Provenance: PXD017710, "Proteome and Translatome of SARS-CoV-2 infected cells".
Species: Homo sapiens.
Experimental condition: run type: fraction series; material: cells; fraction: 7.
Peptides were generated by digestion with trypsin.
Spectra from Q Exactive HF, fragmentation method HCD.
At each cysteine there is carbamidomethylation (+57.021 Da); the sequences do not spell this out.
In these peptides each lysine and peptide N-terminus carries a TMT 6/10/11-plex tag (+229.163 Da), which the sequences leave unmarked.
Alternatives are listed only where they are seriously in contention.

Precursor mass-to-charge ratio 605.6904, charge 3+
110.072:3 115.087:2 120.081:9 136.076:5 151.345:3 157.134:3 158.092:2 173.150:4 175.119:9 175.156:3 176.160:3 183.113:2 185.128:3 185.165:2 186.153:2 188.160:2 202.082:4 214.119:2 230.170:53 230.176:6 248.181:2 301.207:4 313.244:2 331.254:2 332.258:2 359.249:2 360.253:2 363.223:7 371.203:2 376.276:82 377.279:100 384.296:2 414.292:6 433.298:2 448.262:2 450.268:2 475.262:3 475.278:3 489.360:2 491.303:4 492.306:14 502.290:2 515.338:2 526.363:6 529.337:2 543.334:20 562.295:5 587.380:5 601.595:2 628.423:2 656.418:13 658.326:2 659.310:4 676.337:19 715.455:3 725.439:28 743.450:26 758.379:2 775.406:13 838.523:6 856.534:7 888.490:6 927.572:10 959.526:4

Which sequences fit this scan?
ALELSLALVNSSNVR - 99%

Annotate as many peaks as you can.
175.119 = y1 | 475.262 = y4 | 562.295 = y5 | 676.337 = y6 | 775.406 = y7 | 888.490 = y8 | 959.526 = y9 | 301.207 = b1 | 414.292 = b2 | 543.334 = b3 | 656.418 = b4 | 743.450 = b5 | 856.534 = b6 | 927.572 = b7 | 158.092 = y1-NH3 | 371.203 = y3-NH3 | 658.326 = y6-H2O | 659.310 = y6-NH3 | 758.379 = y7-NH3 | 725.439 = b5-H2O | 838.523 = b6-H2O | 515.338 = a3 | 628.423 = a4 | 715.455 = a5 | 230.170 = cleaved tag

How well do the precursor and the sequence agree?
Since the calculated m/z is 605.6894, the error works out to +1.6 ppm.